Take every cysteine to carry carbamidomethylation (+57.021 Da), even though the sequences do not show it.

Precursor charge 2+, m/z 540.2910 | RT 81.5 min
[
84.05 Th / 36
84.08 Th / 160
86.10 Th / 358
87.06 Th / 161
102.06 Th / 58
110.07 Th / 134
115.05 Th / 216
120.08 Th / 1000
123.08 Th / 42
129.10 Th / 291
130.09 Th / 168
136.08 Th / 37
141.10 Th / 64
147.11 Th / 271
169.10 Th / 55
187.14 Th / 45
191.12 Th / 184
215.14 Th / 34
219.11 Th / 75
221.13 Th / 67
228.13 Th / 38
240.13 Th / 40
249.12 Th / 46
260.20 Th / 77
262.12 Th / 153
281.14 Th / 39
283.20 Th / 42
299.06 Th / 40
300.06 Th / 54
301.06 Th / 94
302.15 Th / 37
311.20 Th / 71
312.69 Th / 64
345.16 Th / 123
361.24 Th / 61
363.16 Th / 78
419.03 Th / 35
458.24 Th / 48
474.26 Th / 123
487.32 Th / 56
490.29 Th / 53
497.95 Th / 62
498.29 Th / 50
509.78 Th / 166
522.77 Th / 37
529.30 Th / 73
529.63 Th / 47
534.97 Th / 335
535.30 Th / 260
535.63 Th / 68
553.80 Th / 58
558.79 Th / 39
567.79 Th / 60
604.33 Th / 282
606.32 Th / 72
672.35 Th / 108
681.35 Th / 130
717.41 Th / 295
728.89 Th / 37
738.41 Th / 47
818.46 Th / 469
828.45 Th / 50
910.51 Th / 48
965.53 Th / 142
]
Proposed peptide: [Carbamyl]-AFTLNETLK, 99%
Calculated mass: 1078.5659 Da
Precursor error: +1.5 ppm
Explained intensity: 63%
Source protein: Zinc finger and BTB domain-containing protein 38 (ZBTB38, Q8NAP3)
Taxon: Homo sapiens
What each peak is: F immonium 120.08 | y(7) 818.46 | L/I immonium 86.10 | y(6) 717.41 | y(1)-H2O 129.10 | y(5) 604.33 | y(1) 147.11 | b(1) 115.05 | y(1)-NH3 130.09 | a(1) 87.06 | K-NH3 immonium 84.08 | b(2) 262.12 | y(8) 965.53 | y(8)-H2O^2 474.26 | b(3)-H2O 345.16 | b(3) 363.16 | y(2) 260.20 | int(FT-CO) 221.13 | y(3) 361.24 | E immonium 102.06 | y(4) 490.29 | b(4)-H2O 458.24 | int(FT) 249.12 | int(TL-CO) 187.14 | int(LN) 228.13 | E-H2O immonium 84.05 | int(TL) 215.14

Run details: Sample from Homo sapiens. Experimental condition: strain: U2OS; treatment: hydroxyurea; time: 24 h; extract: His10-SUMO-2 conjugate purification (denaturing). Peptides were generated by digestion with trypsin. Fragmented by HCD.